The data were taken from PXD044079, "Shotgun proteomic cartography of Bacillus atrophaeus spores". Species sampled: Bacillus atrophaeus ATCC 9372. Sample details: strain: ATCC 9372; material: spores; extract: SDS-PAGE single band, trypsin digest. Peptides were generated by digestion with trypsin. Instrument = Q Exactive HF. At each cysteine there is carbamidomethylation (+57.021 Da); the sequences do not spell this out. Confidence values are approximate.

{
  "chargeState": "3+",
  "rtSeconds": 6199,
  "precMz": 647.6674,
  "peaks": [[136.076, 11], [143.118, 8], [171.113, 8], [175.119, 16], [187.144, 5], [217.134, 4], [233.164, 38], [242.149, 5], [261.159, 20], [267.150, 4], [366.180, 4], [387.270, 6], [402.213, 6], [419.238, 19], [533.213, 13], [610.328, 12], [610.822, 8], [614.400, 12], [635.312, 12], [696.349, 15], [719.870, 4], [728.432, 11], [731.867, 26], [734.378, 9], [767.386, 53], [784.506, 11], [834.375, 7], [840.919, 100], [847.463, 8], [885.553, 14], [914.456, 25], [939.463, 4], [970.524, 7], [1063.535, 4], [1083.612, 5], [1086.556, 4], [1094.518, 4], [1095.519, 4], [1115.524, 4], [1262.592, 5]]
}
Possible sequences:
* IFFAAGDRTDLVSEPFR: 99%
Modifications: none
Elemental formula: C89H133N23O26
Calculated monoisotopic mass: 1939.9792 Da
Precursor mass error: +0.6 ppm
Intensity explained: 70%
Bonds covered: 12 of 16
Species: Bacillus atrophaeus
Explained peaks: 175.119 is y1, 419.238 is y3, 635.312 is y5, 734.378 is y6, 847.463 is y7, 1063.535 is y9, 610.328 is y10²⁺, 696.349 is y12²⁺, 731.867 is y13²⁺, 767.386 is y14²⁺, 840.919 is y15²⁺, 914.456 is y16²⁺, 261.159 is b2, 1094.518 is b10, 402.213 is y3-NH3, 233.164 is a2, 366.180 is int FFA, 1095.519 is b10 isotope